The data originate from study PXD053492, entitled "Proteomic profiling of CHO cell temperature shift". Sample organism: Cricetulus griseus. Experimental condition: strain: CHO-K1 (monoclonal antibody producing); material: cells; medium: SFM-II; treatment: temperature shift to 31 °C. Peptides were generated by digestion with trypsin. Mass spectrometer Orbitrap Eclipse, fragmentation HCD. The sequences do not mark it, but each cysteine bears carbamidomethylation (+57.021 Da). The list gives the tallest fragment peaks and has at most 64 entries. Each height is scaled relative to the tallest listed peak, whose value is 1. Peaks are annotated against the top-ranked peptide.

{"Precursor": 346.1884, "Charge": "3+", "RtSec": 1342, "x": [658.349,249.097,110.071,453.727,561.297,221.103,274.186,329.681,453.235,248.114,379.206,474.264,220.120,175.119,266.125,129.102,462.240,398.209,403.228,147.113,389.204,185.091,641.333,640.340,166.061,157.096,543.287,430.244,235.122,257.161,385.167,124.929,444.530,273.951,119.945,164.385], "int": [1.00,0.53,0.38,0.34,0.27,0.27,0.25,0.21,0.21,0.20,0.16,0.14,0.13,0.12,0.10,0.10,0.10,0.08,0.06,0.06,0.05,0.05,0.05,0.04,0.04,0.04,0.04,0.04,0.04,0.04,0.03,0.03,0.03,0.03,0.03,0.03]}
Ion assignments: 175.119 is y1, 274.186 is y2, 403.228 is y3, 474.264 is y4, 561.297 is y5, 658.349 is y6, 329.681 is y6(2+), 220.120 is y6(3+), 398.209 is y7(2+), 462.240 is y8(2+), 379.206 is b3, 257.161 is y2-NH3, 543.287 is y5-H2O, 640.340 is y6-H2O, 641.333 is y6-NH3, 389.204 is y7-H2O(2+), 453.235 is y8-H2O(2+), 453.727 is y8-NH3(2+), 157.096 is PS-CO internal, 185.091 is PS internal, 266.125 is QH internal, 385.167 is PSAE internal, 110.071 is immonium H
Candidate: LQHPSAEVR (confidence 0.99)
Modifications: none | Chemical formula: C44H73N15O14 | Error: -2.7 ppm | Intensity explained: 73% | Backbone bonds with an ion: 8 of 8 | Species: Cricetulus griseus | Precursor neutral mass: 1035.543 Da | Residues whose order the peaks leave open: none